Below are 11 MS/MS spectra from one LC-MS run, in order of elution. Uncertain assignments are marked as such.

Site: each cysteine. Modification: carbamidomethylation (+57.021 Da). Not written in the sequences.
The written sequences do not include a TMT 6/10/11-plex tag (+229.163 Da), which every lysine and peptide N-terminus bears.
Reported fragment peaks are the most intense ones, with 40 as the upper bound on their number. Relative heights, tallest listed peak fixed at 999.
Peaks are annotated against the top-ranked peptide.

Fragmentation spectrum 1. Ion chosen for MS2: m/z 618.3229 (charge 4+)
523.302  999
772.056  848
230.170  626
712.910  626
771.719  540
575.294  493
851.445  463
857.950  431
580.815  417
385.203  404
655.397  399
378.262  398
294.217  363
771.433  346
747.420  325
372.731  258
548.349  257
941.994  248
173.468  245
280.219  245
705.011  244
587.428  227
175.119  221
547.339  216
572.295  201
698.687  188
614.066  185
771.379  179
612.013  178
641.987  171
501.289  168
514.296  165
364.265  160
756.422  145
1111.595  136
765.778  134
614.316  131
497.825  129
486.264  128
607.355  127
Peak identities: nothing assigned
Candidate peptides: not identified
Observed mass: 2469.262 Da

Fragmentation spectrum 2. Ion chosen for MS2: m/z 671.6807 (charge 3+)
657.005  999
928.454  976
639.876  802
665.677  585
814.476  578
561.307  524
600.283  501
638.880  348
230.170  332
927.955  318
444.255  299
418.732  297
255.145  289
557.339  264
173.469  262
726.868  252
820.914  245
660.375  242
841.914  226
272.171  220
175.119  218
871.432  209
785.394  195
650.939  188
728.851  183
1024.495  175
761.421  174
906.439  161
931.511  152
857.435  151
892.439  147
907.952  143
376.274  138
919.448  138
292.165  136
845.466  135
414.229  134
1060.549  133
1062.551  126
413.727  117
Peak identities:
y1+ 175.119
whole tag 230.170
y2-NH3+ 255.145
y2+ 272.171
y4+ 444.255
y5+ 557.339
b3+ 561.307
b4+ 660.375
prec-H2O+++ 665.677
y14++ 726.868
b5+ 761.421
y8+ 814.476
y16++ 841.914
b8+ 1062.551
Candidate peptides:
1. TTEVTTAEDGSLIATPR plus a sodium ion in place of a proton (+21.982 Da), site not determined (good)
Observed mass: 2012.020 Da

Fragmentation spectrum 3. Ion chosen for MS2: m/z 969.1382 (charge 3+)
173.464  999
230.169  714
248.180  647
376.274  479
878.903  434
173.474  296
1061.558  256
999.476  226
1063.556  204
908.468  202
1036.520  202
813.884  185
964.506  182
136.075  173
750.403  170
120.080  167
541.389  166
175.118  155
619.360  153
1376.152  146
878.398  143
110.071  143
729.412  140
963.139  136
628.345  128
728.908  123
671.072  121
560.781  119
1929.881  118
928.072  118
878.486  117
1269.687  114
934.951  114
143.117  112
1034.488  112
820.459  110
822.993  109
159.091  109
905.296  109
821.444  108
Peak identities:
immonium F 120.080
immonium Y 136.075
whole tag 230.169
y1+ 376.274
b8++ 560.781
y3+ 619.360
y4+ 750.403
b12++ 813.884
y5+ 821.444
b13++ 878.398
b13++ iso1 878.903
y6+ 908.468
b14++ 934.951
prec-NH3+++ 963.139
y7+ 1036.520
Candidate peptides:
1. DRGGYNVEFTEEELQSAMENK as its M+1 isotope (good)
Calculated mass: 2903.4013 Da
Observed mass: 2904.393 Da (M+1 peak)
Stretches of unproven order: D1-E8, F9-E12, E19-N20

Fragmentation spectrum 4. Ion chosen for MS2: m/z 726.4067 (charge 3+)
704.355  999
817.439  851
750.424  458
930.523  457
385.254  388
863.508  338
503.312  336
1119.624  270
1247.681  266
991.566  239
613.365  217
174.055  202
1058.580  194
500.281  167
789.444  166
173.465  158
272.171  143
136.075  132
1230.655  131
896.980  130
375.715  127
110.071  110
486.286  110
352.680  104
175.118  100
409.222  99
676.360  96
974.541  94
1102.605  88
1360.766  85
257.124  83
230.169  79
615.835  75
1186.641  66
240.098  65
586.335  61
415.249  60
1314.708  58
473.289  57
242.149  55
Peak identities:
immonium H 110.071
y1+ 175.118
whole tag 230.169
int. IQ 242.149
int. QQ 257.124
y2+ 272.171
y6++ 375.715
y3+ 385.254
b3+ 415.249
b4+ 486.286
y4+ 500.281
y5+ 613.365
y10-NH3++ 615.835
a5+ 676.360
b5+ 704.355
y6+ 750.424
a6+ 789.444
b6+ 817.439
y7+ 863.508
b14++ 896.980
b7+ 930.523
y8-NH3+ 974.541
y8+ 991.566
b8+ 1058.580
y9-NH3+ 1102.605
y9+ 1119.624
b9+ 1186.641
y10-NH3+ 1230.655
y10+ 1247.681
b10+ 1314.708
y11+ 1360.766
Candidate peptides:
1. GGAAW[+31.9898]IIQQQLHLDLPR (good)
Calculated mass: 2176.1956 Da
Error: +1.2 ppm
Observed mass: 2176.198 Da
Stretches of unproven order: G1-A3

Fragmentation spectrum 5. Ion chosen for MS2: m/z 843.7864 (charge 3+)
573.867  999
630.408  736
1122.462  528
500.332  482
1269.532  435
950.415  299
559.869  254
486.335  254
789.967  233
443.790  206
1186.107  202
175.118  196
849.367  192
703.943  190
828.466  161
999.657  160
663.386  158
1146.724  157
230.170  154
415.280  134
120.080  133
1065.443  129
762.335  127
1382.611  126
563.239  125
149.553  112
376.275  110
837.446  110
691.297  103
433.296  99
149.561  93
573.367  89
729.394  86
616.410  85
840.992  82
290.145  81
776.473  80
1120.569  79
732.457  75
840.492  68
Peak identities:
immonium F 120.080
y1+ 175.118
whole tag 230.170
y2+ 290.145
b3++ 415.280
b4++ 443.790
b5++ 500.332
y5+ 563.239
b6++ 573.867
b7++ 630.408
y6+ 691.297
b8++ 703.943
b9++ 732.457
y7+ 762.335
b10++ 789.967
prec-H2O+++ 837.446
b11++ 840.492
b11++ iso1 840.992
y8+ 849.367
y9+ 950.415
b5+ 999.657
y10+ 1065.443
y11+ 1122.462
b6+ 1146.724
y12+ 1269.532
y13+ 1382.611
Candidate peptides:
1. KLEGLFLFGDTSAQGSEDR as its M+1 isotope (firm)
Calculated mass: 2527.3324 Da
Observed mass: 2528.337 Da (M+1 peak)
Stretches of unproven order: K1-E3, G15-E17

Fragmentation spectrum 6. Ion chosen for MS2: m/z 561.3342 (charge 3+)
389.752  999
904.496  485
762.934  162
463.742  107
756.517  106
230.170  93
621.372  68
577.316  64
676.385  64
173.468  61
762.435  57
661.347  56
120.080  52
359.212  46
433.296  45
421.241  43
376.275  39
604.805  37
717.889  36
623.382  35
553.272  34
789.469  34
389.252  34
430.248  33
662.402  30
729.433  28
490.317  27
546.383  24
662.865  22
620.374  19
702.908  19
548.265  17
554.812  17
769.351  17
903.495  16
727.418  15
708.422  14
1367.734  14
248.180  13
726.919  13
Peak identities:
immonium F 120.080
whole tag 230.170
b1+ 359.212
y1+ 376.275
b2+ 430.248
y2+ 433.296
y3+ 546.383
b3+ 577.316
b4+ 676.385
y5+ 756.517
b5+ 789.469
Candidate peptides:
1. EAFVIDPLIGK + a sodium ion in place of a proton (+21.982 Da) (site open) (good)
Observed mass: 1680.981 Da

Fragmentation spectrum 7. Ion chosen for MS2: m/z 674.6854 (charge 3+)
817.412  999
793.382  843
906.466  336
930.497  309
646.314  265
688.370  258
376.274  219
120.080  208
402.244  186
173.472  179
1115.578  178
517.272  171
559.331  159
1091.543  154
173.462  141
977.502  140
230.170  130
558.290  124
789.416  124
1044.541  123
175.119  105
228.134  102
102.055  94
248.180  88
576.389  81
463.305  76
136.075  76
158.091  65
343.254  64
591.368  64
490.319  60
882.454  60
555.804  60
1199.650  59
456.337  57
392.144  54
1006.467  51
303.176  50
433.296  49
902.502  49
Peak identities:
immonium E 102.055
immonium F 120.080
y1-NH3+ 158.091
y1+ 175.119
int. LN 228.134
whole tag 230.170
y2+ 303.176
b1+ 343.254
int. FED 392.144
y3+ 402.244
y4+ 517.272
b3+ 559.331
y5+ 646.314
b4+ 688.370
a5+ 789.416
y6+ 793.382
b5+ 817.412
a6+ 902.502
y7+ 906.466
b6+ 930.497
y8+ 977.502
b7+ 1044.541
y9+ 1091.543
b8+ 1115.578
Candidate peptides:
1. LTDEELNALFEDVQR as its M+1 isotope (firm)
Calculated mass: 2020.0316 Da
Observed mass: 2021.034 Da (M+1 peak)
Stretches of unproven order: T2-D3

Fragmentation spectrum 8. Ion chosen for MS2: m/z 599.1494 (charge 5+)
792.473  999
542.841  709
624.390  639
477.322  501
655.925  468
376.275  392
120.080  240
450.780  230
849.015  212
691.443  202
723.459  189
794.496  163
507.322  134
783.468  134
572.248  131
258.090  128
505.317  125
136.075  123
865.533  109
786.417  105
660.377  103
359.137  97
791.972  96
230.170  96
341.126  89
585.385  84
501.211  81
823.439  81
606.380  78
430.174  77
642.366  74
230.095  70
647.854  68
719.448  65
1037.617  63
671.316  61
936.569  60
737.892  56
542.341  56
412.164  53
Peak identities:
immonium F 120.080
int. PC-CO 230.095
whole tag 230.170
int. PC 258.090
int. PCT-H2O 341.126
int. PCT 359.137
y1+ 376.275
int. PCTA 430.174
b4++ 450.780
y2+ 477.322
int. PCTAA 501.211
b5++ 507.322
b6++ 542.841
int. PCTAAA 572.248
y3-H2O+ 606.380
y3+ 624.390
y10++ 647.854
b8++ 655.925
b9++ 691.443
y4+ 723.459
b11-H2O++ 783.468
b11++ 792.473
y5+ 794.496
b12++ 849.015
y6+ 865.533
y7+ 936.569
y8+ 1037.617
Candidate peptides:
1. TKPDLALLASDIPCTAAAVFTK as its M+1 isotope (firm)
Calculated mass: 2989.7131 Da
Observed mass: 2990.711 Da (M+1 peak)
Stretches of unproven order: T1-D4, S10-D11, P13-C14

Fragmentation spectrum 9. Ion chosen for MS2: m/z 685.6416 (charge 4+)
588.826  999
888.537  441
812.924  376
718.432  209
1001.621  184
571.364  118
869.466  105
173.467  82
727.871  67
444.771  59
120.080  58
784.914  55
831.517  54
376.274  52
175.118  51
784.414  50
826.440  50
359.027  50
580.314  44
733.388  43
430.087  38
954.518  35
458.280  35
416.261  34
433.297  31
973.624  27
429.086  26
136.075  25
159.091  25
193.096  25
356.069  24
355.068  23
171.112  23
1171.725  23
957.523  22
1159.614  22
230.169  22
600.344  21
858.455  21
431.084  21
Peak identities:
immonium F 120.080
immonium Y 136.075
int. LG 171.112
y1+ 175.118
whole tag 230.169
b2+ 458.280
b3+ 571.364
y11-NH3++ 580.314
y11++ 588.826
y6+ 600.344
b4+ 718.432
y13++ 727.871
y14++ 784.414
y14++ iso1 784.914
y15++ 812.924
y8+ 826.440
b5+ 831.517
y16++ 869.466
b6+ 888.537
y18++ 954.518
a7+ 973.624
b7+ 1001.621
y11-NH3+ 1159.614
b9+ 1171.725
Candidate peptides:
1. DLIFLGLIGLYDPPRPESAPAVR as its M+1 isotope (firm)
Calculated mass: 2737.5370 Da
Observed mass: 2738.537 Da (M+1 peak)
Stretches of unproven order: D1-L2, Y11-D12, P13-R15, P16-E17, S18-V22

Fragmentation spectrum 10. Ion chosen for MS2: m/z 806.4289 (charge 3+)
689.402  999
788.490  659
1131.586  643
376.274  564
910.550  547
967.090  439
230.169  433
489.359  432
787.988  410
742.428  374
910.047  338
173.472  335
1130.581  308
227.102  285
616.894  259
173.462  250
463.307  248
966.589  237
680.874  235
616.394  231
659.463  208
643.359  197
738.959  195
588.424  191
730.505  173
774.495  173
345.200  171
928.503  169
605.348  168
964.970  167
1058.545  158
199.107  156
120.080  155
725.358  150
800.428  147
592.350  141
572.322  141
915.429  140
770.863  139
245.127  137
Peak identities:
immonium F 120.080
whole tag 230.169
b1+ 345.200
y1+ 376.274
y2+ 489.359
b3+ 572.322
y3+ 588.424
b4+ 643.359
y4+ 659.463
y10++ 680.874
y5+ 730.505
b5+ 742.428
prec-H2O+++ 800.428
b6+ 928.503
Candidate peptides:
1. DQVAVWEFNEAFAAVIK and a sodium ion in place of a proton (+21.982 Da), position not fixed by the fragments (good)
Observed mass: 2416.265 Da

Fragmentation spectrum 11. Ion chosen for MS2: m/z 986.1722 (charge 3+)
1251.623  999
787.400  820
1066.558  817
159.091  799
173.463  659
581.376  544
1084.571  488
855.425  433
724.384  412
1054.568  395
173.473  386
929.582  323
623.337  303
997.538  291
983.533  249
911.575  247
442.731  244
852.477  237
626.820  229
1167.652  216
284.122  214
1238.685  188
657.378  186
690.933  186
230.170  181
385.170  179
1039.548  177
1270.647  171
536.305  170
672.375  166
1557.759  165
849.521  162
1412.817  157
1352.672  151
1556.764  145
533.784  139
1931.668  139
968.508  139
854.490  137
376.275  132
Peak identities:
immonium W 159.091
whole tag 230.170
int. PDA 284.122
y1+ 376.275
int. TPDA 385.170
y2+ 536.305
y3+ 623.337
b4+ 672.375
y4+ 724.384
b5+ 787.400
y5+ 855.425
y6+ 968.508
b7+ 997.538
y7+ 1039.548
b8-H2O+ 1066.558
b8+ 1084.571
y9+ 1251.623
y10+ 1352.672
y12+ 1556.764
y12+ iso1 1557.759
Candidate peptides:
1. VIDDDPLSW[+15.9949]IGFTPDAIMTSCK as its M+1 isotope (good)
Calculated mass: 2954.4811 Da
Observed mass: 2955.495 Da (M+1 peak)
Stretches of unproven order: V1-D4, P6-L7, W9-I10, G11-F12, P14-D15

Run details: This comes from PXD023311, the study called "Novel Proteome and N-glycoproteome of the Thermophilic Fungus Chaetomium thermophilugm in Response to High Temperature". Sample source (organism): Thermochaetoides thermophila. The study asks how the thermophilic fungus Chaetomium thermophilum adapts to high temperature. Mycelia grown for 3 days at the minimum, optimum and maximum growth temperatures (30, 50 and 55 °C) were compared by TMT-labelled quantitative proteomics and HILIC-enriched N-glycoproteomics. Sample details: strain: CGMCC 3.17990; material: mycelium; medium: CCM medium; time: 3 days growth; temperature: 30, 50 and 55 °C mixed in one TMT set; fraction: 6. Cleavage enzyme: trypsin. Spectra were acquired by HCD fragmentation; the instrument was Q Exactive Plus.